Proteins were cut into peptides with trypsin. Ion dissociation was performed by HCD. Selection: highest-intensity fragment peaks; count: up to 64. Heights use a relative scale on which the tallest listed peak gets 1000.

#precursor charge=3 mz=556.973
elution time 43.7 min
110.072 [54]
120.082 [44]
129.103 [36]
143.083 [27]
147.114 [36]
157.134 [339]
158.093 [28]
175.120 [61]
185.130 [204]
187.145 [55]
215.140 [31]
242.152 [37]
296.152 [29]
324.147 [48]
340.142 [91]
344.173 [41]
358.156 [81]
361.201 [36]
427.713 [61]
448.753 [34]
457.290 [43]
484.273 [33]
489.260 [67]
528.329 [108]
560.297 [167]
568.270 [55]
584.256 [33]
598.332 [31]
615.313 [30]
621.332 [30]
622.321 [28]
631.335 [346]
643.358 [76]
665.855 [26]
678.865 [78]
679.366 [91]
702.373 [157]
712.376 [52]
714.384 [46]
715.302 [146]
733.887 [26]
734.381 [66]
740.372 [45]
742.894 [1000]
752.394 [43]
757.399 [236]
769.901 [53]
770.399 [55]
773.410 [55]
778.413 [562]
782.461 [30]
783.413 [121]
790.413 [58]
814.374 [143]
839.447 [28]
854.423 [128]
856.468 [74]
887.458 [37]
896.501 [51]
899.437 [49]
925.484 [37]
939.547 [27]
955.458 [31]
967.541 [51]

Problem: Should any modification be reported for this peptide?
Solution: No, there is none to report.

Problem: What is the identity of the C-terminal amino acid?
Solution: That is arginine (R).

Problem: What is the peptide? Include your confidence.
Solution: LAGALREANAAAAQWR
ID confidence: 0.99
Competing matches: -

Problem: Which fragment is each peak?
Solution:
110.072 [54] [?]
120.082 [44] [?]
129.103 [36] [?]
143.083 [27] [AA internal]
147.114 [36] [?]
157.134 [339] [a_2]
158.093 [28] [y_1-NH3]
175.120 [61] [y_1]
185.130 [204] [b_2]
187.145 [55] [?]
215.140 [31] [?]
242.152 [37] [b_3]
296.152 [29] [?]
324.147 [48] [?]
340.142 [91] [?]
344.173 [41] [y_2-NH3]
358.156 [81] [?]
361.201 [36] [y_2]
427.713 [61] [?]
448.753 [34] [b_9^2]
457.290 [43] [?]
484.273 [33] [b_10^2]
489.260 [67] [y_3]
528.329 [108] [?]
560.297 [167] [y_4]
568.270 [55] [?]
584.256 [33] [?]
598.332 [31] [?]
615.313 [30] [?]
621.332 [30] [?]
622.321 [28] [y_11^2]
631.335 [346] [y_5]
643.358 [76] [?]
665.855 [26] [?]
678.865 [78] [y_12^2]
679.366 [91] [y_12^2 M+1]
702.373 [157] [y_6]
712.376 [52] [?]
714.384 [46] [y_13^2]
715.302 [146] [?]
733.887 [26] [y_14-H2O^2]
734.381 [66] [y_14-NH3^2]
740.372 [45] [?]
742.894 [1000] [y_14^2]
752.394 [43] [?]
757.399 [236] [?]
769.901 [53] [y_15-NH3^2]
770.399 [55] [y_15-NH3^2 M+1]
773.410 [55] [y_7]
778.413 [562] [y_15^2]
782.461 [30] [b_8]
783.413 [121] [?]
790.413 [58] [?]
814.374 [143] [?]
839.447 [28] [?]
854.423 [128] [?]
856.468 [74] [?]
887.458 [37] [y_8]
896.501 [51] [b_9]
899.437 [49] [?]
925.484 [37] [?]
939.547 [27] [a_10]
955.458 [31] [?]
967.541 [51] [b_10]

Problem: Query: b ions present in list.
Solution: b2, b3, b8, b9 and b10.

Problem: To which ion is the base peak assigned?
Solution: That's y_14^2 at m/z 742.894, in other words the last 14 residues (GALREANAAAAQWR), charge 2+.

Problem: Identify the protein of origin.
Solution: Homer protein homolog 3 (HOMER3, Q9NSC5), residues 199 to 214.

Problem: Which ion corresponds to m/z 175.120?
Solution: The ion observed at m/z 175.120 is y_1. It represents the last residue (R), charge 1+.